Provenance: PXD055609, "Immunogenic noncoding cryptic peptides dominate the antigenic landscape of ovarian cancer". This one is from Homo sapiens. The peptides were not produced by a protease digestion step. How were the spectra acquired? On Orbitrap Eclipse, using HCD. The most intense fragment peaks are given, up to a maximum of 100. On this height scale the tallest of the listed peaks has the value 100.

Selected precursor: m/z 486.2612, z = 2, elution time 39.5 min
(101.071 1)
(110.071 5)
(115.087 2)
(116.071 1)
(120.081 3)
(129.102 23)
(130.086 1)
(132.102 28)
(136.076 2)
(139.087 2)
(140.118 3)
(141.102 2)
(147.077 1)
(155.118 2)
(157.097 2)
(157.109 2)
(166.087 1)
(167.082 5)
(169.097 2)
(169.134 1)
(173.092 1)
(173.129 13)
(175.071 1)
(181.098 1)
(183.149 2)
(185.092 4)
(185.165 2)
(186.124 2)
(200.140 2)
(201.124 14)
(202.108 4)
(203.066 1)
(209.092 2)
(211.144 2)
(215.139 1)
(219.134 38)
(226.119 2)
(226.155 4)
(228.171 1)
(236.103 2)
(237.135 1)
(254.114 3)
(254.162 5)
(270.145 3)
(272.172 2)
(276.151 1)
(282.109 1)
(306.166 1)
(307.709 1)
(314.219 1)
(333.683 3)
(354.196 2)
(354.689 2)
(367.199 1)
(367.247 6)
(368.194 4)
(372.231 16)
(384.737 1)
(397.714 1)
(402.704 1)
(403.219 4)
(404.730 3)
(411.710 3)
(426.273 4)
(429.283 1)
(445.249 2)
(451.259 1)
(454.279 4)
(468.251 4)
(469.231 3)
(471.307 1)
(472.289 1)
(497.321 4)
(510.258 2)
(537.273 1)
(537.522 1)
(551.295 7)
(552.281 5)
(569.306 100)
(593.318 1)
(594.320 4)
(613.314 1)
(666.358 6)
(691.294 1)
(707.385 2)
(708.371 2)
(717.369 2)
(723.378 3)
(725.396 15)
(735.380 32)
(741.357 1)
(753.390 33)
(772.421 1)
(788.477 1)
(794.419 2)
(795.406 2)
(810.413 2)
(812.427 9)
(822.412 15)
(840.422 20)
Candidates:
1. RPISDPSSL [high, 99%]
Chemical formula: C41H70N12O15 | Precursor mass error: -0.5 ppm | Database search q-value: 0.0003 | From protein: Coiled-coil domain-containing protein 24 (CCDC24, Q8N4L8) | Taxon: Homo sapiens | Measured neutral mass: 970.508 Da | Order not fixed by the main ion series: R1-P2
Ions assigned: {"132.102": "y1", "219.134": "y2", "306.166": "y3", "403.219": "y4", "254.162": "b2", "367.247": "b3", "454.279": "b4", "569.306": "b5", "666.358": "b6", "333.683": "b6^2", "753.390": "b7", "840.422": "b8", "201.124": "y2-18", "237.135": "b2-17", "551.295": "b5-18", "552.281": "b5-17", "276.151": "b5-18^2", "735.380": "b7-18", "368.194": "b7-18^2", "822.412": "b8-18", "411.710": "b8-18^2", "725.396": "a7", "812.427": "a8", "147.077": "internal SS-28", "157.097": "internal PS-28", "167.082": "internal PS-18", "175.071": "internal SS", "183.149": "internal PI-28", "185.092": "internal PS", "203.066": "internal SD", "211.144": "internal PI", "510.258": "internal PISDP"}